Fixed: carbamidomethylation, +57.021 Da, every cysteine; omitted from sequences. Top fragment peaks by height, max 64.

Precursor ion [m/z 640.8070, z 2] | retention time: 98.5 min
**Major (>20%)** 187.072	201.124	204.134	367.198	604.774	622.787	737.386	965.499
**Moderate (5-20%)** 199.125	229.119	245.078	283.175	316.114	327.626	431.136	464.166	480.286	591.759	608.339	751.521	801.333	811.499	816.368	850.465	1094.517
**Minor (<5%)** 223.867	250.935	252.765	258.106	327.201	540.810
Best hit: N(+0.98)AEDIEQLYGK, high, 99%
Formula: C55H85N13O22
Mass error: +4.9 ppm
Backbone bonds with an ion: 8 of 10
Labelled peaks: 187.072 -> b2; 201.124 -> int(DI-CO); 204.134 -> y2; 229.119 -> int(DI); 245.078 -> int(ED); 316.114 -> b3; 367.198 -> y3; 431.136 -> b4; 480.286 -> y4; 608.339 -> y5; 737.386 -> y6; 801.333 -> b7; 850.465 -> y7; 965.499 -> y8; 1094.517 -> y9

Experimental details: Taxonomy: Homo sapiens. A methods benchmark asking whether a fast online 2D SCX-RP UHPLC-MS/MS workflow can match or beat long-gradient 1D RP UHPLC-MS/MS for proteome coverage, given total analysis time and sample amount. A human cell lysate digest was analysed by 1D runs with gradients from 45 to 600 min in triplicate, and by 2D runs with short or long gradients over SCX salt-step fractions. Recorded for this sample: run type: fraction series; material: cell lysate tryptic digest; method: 2D SCX-RP UHPLC-MS/MS, long gradients; fraction: SCX 5 mM salt step. The peptides result from digestion with trypsin. Tandem mass spectra were obtained by HCD.